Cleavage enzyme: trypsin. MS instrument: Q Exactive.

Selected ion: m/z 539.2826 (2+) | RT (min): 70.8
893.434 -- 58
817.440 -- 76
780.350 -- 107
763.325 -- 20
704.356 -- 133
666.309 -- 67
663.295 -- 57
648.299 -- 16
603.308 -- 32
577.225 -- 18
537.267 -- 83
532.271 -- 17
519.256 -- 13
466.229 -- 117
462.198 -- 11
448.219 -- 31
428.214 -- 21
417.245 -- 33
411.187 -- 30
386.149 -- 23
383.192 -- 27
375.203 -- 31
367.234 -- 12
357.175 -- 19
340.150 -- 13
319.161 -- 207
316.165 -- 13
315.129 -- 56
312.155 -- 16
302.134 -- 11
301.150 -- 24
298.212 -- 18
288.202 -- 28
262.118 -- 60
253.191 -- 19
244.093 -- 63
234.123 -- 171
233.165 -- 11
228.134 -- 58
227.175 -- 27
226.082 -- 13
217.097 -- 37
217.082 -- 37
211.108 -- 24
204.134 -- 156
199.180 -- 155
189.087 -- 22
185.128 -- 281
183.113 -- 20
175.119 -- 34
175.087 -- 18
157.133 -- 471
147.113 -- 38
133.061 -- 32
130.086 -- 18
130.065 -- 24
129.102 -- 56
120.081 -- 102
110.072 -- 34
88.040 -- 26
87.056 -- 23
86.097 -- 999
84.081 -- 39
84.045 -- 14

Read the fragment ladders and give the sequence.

Charge 2+ and m/z 539.2826 put the neutral mass of the precursor at 1076.551 Da.

y-ion ladder, read starting at the C-terminus, from H2O plus a proton (19.018):
y1 147.113: +128.095 = K
y2 204.134: +57.021 = G
y3 319.161: +115.027 = maybe D
y4 466.229: +147.068 = F
y5 537.267: +71.038 = A
y6 666.309: +129.042 = E
y7 780.350: +114.041 = N
y8 893.434: +113.084 = L/I
Mass difference, last y ion to MH+: 184.12 = a mass that would fit A + L/I

Beginning at a proton (1.007), read the b ions from the N-terminus:
b2 185.128: +184.121 = a mass that would fit A + L/I
b3 298.212: +113.084 = L/I

Together the steps give <184.121>LNEAF<115.027>GK, with each open stretch written as its mass. Any L could be I.

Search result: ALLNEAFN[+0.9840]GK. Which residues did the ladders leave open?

Gap 184.121 -> AL (184.121)
Gap 115.027 -> N[+0.9840] (115.027)
Its calculated mass is 1076.550 Da, and the precursor gives 1076.551.

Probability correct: 0.99
Marked peaks:
84.05 imm E-18
84.08 imm K-17
86.10 imm L/I
87.06 imm N
120.08 imm F
129.10 y1-18
130.09 y1-17
147.11 y1
157.13 a2
185.13 b2
199.18 int. LL-28
204.13 y2
226.08 int. NE-18
227.18 int. LL
228.13 int. LN
244.09 int. NE
298.21 b3
301.15 y3-18
302.13 y3-17
315.13 int. NEA
319.16 y3
357.18 int. LNE
428.21 int. LNEA
448.22 y4-18
462.20 int. NEAF
466.23 y4
537.27 y5
648.30 y6-18
666.31 y6
763.33 y7-17
780.35 y7
893.43 y8